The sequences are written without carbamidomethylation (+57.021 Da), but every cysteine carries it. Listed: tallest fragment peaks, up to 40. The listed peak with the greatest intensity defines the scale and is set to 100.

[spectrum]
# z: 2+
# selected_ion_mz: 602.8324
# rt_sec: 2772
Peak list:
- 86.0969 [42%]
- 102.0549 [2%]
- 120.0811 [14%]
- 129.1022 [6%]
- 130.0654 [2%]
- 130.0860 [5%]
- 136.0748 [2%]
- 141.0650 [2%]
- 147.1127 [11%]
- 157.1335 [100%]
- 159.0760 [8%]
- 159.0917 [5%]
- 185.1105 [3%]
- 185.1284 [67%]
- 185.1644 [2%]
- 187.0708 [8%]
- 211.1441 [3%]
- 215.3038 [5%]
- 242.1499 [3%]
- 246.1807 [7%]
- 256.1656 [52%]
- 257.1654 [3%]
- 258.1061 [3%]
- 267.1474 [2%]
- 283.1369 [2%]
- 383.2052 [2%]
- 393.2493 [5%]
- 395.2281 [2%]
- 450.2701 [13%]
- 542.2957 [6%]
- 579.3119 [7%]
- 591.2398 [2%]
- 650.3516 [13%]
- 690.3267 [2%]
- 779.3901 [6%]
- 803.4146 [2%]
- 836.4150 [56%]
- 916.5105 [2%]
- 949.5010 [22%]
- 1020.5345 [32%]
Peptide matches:
* AIALGEAEGFVK [almost certain, 99%]
Chemical formula: C55H89N13O17
Intensity explained: 90%
Measured neutral mass: 1203.650 Da
Explained peaks:
157.1335,a2
185.1284,b2
836.4150,y8
256.1656,b3
86.0969,imm L/I
1020.5345,y10
949.5010,y9
120.0811,imm F
650.3516,y6
450.2701,y4
147.1127,y1
159.0760,internal GE-CO
187.0708,internal GE
246.1807,y2
579.3119,y5
779.3901,y7
129.1022,y1-H2O
130.0860,y1-NH3
393.2493,y3
242.1499,internal ALG
258.1061,internal GEA
102.0549,imm E

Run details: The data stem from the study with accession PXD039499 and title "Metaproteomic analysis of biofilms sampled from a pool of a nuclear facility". The peptides result from digestion with trypsin. Measured on Q Exactive HF.